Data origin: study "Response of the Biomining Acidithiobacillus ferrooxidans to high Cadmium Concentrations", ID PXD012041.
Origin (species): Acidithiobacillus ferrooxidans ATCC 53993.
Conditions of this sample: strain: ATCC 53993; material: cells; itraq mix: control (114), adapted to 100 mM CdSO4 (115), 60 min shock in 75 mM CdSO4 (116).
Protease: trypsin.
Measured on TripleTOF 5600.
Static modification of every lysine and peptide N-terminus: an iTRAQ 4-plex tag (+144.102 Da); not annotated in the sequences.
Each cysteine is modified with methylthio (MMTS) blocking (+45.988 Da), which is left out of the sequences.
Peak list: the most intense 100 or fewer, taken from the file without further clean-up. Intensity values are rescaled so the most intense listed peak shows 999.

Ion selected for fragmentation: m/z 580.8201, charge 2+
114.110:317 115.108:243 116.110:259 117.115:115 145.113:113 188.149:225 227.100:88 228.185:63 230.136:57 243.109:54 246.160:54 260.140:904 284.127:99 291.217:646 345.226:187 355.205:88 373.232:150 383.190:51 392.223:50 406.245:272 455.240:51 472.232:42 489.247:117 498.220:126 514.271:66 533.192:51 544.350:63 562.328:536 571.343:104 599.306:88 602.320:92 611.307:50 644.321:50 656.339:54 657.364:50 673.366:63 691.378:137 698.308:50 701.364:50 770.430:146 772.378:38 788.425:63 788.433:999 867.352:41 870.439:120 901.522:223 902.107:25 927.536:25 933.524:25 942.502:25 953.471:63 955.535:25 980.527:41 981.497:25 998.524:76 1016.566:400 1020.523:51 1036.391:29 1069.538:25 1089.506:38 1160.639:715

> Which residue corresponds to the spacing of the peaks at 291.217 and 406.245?
Taking the difference yields 115.028, in agreement with aspartate (D), residue mass 115.027.

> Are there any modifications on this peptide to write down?
Negative.

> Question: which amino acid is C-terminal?
Lysine [K].

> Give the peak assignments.
291.217 (y1 +K) | 406.245 (y2 +D) | 562.328 (y4 +GV) | 691.378 (y5 +E) | 788.425 (y6 +P) | 901.522 (y7 +L) | 260.140 (b1 +D) | 599.306 (b4 +LPE) | 656.339 (b5 +G) | 870.439 (b7 +VD) | 673.366 (y5-H2O) | 770.430 (y6-H2O) | 355.205 (b2-H2O) | 345.226 (a2) | 284.127 (int. PEG) | 498.220 (int. PEGVD) | 114.110 (reporter) | 115.108 (reporter) | 116.110 (reporter) | 117.115 (reporter)

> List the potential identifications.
{"DLPEGVDK": "99%"}

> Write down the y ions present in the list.
y1, y2, y4, y5, y6 and y7.

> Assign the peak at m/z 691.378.
The peak at m/z 691.378 comes from y5, that is, the last 5 residues (EGVDK), charge 1+.